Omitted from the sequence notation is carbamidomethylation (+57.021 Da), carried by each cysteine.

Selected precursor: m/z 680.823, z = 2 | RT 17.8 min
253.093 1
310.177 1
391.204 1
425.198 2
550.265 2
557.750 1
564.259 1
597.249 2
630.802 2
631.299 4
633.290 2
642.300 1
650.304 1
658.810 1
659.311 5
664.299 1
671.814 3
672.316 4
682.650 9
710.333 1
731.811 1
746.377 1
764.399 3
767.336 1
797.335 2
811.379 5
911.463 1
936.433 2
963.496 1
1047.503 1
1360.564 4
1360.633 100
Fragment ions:
mz,ion
425.198,y3
597.249,y5
710.333,y6
811.379,y7
1047.503,y9
550.265,b5
764.399,b7
936.433,b9
633.290,b6-H2O
746.377,b7-H2O
671.814,precursor-H2O^2+
672.316,precursor-NH3^2+
1360.633,precursor
Peptide candidates:
  TPDHVTIGDYDK [0.90]
Molecular formula: C59H89N15O22
Calculated monoisotopic mass: 1359.6307 Da
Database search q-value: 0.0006
Order not fixed by the main ion series: T1-D3, H4-V5, G8-D9, Y10-K12

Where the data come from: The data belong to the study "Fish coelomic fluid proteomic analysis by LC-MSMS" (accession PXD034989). Sample conditions: organism: Oncorhynchus mykiss. Enzymatic digestion was performed using trypsin. MS instrument: timsTOF Pro.